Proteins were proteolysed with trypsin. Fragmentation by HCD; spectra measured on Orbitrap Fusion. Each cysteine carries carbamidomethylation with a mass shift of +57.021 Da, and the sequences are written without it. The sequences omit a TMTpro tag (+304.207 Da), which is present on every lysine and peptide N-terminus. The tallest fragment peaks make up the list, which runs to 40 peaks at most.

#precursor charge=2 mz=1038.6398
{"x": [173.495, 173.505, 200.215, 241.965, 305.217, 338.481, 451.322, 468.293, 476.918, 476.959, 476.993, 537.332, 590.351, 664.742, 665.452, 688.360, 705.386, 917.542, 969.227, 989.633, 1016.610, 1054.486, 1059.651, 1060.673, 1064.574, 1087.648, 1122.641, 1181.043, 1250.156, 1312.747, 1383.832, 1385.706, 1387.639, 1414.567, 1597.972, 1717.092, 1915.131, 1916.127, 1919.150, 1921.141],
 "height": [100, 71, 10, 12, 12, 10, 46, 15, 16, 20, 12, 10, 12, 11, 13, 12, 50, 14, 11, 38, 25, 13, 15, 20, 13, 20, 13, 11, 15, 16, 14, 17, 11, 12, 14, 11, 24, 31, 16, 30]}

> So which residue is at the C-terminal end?
Residue: lysine (K).

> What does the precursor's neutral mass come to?
Mass (neutral) 2075.265 Da, computed as (m/z − 1.00728) × 2.

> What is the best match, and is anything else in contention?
{"REDLVVAPAGVTLK": 0.99}

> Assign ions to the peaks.
y1 = 451.32 | y3 = 665.45 | y7 = 989.63 | y8 = 1060.67 | b3 = 705.39 | b5 = 917.54 | b6 = 1016.61 | b7 = 1087.65 | b10 = 1312.75 | b3-NH3 = 688.36 | a7 = 1059.65 | cleaved tag = 305.22

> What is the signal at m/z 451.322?
Ion y1 is the peak at m/z 451.322: the last residue (K), charge 1+.

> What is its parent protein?
Inosine-5'-monophosphate dehydrogenase 2 (Impdh2, P24547), residues 182 to 195.

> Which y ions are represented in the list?
y1, y3, y7 and y8.

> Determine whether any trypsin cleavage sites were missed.
The enzyme failed to cut after R1, giving a count of 1.